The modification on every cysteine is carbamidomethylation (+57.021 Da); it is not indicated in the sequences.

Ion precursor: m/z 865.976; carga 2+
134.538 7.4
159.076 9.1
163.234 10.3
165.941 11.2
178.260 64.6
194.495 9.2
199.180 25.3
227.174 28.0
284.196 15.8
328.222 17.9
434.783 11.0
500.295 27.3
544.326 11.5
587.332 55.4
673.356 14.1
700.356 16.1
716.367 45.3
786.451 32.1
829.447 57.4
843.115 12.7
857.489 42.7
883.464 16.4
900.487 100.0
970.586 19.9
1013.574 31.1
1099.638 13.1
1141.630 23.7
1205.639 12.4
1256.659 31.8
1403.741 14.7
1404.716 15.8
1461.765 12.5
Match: ILTFDQLALESPK[Carbamyl]GR
Confidence in the match: 90%
Other possibilities: -
PTMs: carbamylation on K13
Molecular formula: C77H127N21O24
Monoisotopic mass: 1729.9363 Da
Intensity explained: 60%
Bonds covered: 10 of 14
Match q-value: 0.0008
Species: Mus musculus
Neutral mass: 1729.937 Da
Fragment annotation: 199.180 [a2], 227.174 [b2], 328.222 [b3], 500.295 [y4], 587.332 [y5], 700.356 [b6-18], 716.367 [y6], 829.447 [y7], 883.464 [y8-17], 900.487 [y8], 1013.574 [y9], 1141.630 [y10], 1256.659 [y11], 1403.741 [y12]

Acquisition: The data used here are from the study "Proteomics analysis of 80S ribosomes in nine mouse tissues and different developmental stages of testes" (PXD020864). The sample was prepared from Mus musculus. 80S monosomes isolated; proteins extracted in urea buffer, trypsin digested, desalted on tC18 Sep-Pak; nanoLC (Easy-nLC 1200, PepMap C18 trap and 25 cm analytical column) coupled to Orbitrap Fusion Lumos. The enzyme used for digestion was trypsin. How were the spectra acquired? On Orbitrap Fusion Lumos, using HCD.